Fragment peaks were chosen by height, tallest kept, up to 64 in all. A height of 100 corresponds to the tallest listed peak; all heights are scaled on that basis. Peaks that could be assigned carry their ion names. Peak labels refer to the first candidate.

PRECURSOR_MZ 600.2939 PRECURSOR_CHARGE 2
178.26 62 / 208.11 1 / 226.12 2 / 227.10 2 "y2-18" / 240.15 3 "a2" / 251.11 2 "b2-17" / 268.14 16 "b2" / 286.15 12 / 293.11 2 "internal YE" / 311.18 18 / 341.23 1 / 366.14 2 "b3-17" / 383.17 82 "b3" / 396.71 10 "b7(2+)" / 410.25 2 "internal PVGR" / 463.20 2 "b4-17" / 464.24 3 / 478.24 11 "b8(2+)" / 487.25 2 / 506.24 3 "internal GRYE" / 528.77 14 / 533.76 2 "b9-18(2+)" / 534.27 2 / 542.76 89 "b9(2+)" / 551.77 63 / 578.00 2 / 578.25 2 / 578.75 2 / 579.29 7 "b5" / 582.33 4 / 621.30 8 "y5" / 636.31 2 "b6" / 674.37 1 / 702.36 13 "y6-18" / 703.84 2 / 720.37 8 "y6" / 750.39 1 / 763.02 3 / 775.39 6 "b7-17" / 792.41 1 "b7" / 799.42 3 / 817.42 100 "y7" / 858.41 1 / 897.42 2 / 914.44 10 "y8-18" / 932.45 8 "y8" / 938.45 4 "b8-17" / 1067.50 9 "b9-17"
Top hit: (-17.03)-QRDPVGRYEP [99%]
Calculated mass: 1198.5731 Da
Precursor error: +0.1 ppm
Share of listed intensity explained: 66%
Bond coverage: 8 of 9
Organism: Homo sapiens
Precursor neutral mass: 1198.573 Da

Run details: The analysed material came from Homo sapiens. Protease treatment was omitted before the peptides were measured. Mass spectrometer: Orbitrap Fusion Lumos. Fragmentation method: CID.